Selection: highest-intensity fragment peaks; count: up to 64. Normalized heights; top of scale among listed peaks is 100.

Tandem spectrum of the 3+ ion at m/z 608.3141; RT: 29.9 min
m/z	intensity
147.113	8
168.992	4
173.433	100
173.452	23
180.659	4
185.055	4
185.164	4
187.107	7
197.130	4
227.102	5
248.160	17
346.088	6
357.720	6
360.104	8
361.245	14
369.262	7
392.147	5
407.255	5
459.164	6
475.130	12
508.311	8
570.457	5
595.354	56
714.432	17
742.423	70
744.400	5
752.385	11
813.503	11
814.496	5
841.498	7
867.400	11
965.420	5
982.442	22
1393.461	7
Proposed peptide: VLRPEFVDDDEFLTK
Reliability: near certain
Other candidates: -
Elemental formula: C83H127N19O27
Precursor error: +3.1 ppm
Matched intensity: 62%
Protein's organism: Clostridioides difficile
Neutral mass: 1821.920 Da
Identified fragments: 742.42 = b_6, 595.35 = b_5, 982.44 = y_8, 248.16 = y_2, 714.43 = a_6, 361.25 = y_3, 475.13 = internal-DDDE, 813.50 = a_7, 867.40 = y_7, 752.39 = y_6, 147.11 = y_1, 508.31 = y_4, 360.10 = internal-DDE, 369.26 = b_3, 841.50 = b_7, 346.09 = internal-DDD, 392.15 = internal-DEF, 965.42 = y_8-NH3, 227.10 = internal-PE, 185.16 = a_2

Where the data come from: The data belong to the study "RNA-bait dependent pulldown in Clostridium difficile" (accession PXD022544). Origin (species): Clostridioides difficile 630. The protein sample was treated with trypsin for digestion. Recorded with HCD fragmentation (instrument: Orbitrap Fusion).